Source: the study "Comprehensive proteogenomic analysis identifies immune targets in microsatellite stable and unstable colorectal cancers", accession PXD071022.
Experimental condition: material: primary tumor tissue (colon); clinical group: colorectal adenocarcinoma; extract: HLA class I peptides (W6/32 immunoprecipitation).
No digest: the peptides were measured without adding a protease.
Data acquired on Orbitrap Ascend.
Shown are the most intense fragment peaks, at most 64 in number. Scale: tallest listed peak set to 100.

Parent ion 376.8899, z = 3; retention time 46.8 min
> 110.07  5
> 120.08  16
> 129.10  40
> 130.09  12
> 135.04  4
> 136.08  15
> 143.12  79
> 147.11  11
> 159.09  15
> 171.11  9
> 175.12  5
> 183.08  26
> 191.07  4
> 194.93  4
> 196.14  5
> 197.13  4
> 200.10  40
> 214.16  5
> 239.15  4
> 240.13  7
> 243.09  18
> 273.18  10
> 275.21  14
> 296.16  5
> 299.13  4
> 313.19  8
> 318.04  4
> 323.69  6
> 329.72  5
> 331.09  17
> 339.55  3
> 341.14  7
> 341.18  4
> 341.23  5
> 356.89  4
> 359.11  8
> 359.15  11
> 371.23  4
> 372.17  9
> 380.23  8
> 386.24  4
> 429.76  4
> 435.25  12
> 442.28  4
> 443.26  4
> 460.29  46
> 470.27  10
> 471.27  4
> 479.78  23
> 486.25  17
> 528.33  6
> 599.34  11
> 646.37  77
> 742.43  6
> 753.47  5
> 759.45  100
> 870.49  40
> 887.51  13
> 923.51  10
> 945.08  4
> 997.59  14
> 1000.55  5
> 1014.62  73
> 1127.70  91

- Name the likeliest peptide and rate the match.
  - AVAQLWGQKK 0.99

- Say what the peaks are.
  147.11 = y1, 275.21 = y2, 460.29 = y4, 646.37 = y5, 323.69 = y5++, 759.45 = y6, 380.23 = y6++, 887.51 = y7, 479.78 = y8++, 171.11 = b2, 129.10 = y1-H2O, 130.09 = y1-NH3, 386.24 = y3-NH3, 442.28 = y4-H2O, 443.26 = y4-NH3, 742.43 = y6-NH3, 870.49 = y7-NH3, 471.27 = y8-NH3++, 143.12 = a2, 214.16 = a3, 200.10 = internal AQ, 313.19 = internal AQL, 372.17 = internal WGQ, 159.09 = W immonium

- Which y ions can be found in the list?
  y1, y2, y4, y5, y6, y7 and y8.

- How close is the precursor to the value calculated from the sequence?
  +2.4 ppm, based on a calculated m/z of 376.8890.

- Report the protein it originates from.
  ETS-related transcription factor Elf-3 (ELF3, P78545), residues 310 to 319.